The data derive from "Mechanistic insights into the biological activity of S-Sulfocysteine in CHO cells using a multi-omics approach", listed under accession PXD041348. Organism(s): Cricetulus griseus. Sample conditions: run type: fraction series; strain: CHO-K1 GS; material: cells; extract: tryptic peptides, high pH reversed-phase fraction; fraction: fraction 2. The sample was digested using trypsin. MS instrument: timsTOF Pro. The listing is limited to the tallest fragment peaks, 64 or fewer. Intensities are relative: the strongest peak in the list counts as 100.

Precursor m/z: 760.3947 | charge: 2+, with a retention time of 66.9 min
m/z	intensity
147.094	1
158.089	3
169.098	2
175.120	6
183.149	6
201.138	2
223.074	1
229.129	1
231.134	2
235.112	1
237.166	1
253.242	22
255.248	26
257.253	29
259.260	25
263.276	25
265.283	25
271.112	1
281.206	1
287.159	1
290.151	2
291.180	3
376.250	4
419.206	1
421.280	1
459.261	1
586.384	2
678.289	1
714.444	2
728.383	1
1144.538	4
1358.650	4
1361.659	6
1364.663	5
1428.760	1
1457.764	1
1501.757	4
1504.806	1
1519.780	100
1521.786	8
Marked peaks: 175.120: y1+ +R; 290.151: y2+ +D; 678.289: y5+ +C[Carbamidomethyl]VE; 1144.538: y9+; 376.250: b1+ +[TMTpro]-A; 586.384: b3+ +PL; 714.444: b4+ +Q; 1519.780: parent+
Suggested sequence: [TMTpro]-APLQQC[Carbamidomethyl]VEDR
Probability: 90%
Modifications: a TMTpro tag on the N-terminus and carbamidomethylation on C6
Theoretical neutral mass: 1518.7785 Da
Bonds covered: 6 of 9
Protein: Condensin complex subunit 2 (Ncaph, A0A9J7JTW2)
Residues: 298-307
Organism: Cricetulus griseus
Order not fixed by the main ion series: P2-L3, C6-E8